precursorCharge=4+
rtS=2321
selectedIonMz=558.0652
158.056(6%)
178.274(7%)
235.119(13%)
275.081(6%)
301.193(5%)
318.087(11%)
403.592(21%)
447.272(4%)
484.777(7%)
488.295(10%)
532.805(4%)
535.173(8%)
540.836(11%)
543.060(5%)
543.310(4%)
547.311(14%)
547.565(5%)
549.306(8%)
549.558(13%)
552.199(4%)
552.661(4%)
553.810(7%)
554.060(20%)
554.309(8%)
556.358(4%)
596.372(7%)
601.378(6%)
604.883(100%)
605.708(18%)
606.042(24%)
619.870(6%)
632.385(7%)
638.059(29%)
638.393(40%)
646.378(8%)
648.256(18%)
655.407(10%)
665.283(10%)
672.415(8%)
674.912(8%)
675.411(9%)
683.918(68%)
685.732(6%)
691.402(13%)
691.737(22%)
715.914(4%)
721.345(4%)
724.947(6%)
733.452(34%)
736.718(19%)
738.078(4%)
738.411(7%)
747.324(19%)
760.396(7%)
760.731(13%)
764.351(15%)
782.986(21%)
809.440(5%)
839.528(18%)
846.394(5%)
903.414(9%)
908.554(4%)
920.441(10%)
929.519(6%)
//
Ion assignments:
ion	m/z
b1	158.056
internal-PH	235.119
y5^2	301.193
b2	318.087
y11^3	403.592
internal-PHIV	447.272
y4	488.295
b4-NH3	535.173
b4	552.199
prec-NH3^4	553.810
y10^2	556.358
y11-NH3^2	596.372
y5	601.378
y11^2	604.883
y17^3	605.708
y17^3 13C	606.042
y18^3	638.059
y18^3 13C	638.393
b5-NH3	648.256
y12^2	655.407
b5	665.283
y6	672.415
y13-H2O^2	674.912
y13-NH3^2	675.411
y13^2	683.918
y19^3	691.402
y19^3 13C	691.737
y14^2	733.452
b6-NH3	747.324
b6	764.351
y15^2	782.986
y16^2	839.528
b7-NH3	846.394
b8-NH3	903.414
b8	920.441
ID: [Carbamyl]-NC[Carbamidomethyl]PHIVVGTPGRILALARNK
Confidence in the match: moderate
Not ruled out: nothing close

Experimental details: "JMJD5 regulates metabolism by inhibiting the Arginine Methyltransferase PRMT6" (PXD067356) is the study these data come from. Species listed for the study: Homo sapiens and Mus musculus. Conditions of this sample: genotype: JMJD5 catalytically dead mutant. The digestion used trypsin. The fragmentation method was HCD, and the measurements were made on Orbitrap Fusion Lumos.